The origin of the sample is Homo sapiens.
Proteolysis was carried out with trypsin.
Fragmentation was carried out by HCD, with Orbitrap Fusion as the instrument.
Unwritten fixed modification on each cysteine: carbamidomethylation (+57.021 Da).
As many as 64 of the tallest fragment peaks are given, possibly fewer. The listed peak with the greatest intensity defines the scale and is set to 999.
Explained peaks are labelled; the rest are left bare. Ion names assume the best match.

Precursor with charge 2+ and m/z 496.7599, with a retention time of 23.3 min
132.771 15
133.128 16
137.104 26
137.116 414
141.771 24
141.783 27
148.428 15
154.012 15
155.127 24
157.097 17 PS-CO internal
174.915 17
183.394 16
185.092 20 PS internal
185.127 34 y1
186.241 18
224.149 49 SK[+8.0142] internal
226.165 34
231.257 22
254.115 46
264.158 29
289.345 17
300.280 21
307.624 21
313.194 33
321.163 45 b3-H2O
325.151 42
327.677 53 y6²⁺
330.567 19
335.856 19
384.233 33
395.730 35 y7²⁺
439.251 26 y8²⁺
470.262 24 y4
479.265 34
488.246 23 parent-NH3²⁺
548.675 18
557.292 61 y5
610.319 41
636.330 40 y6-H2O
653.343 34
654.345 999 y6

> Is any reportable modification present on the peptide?
Yes, it has a heavy SILAC label on K3 and a heavy SILAC label on R9.

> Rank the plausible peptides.
DSK[+8.0142]PSSTPR[+10.0083]
P(correct): 0.99

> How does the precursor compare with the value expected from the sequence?
A theoretical m/z of 496.7599 puts the error at -0.1 ppm.

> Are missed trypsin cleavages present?
Count: 0.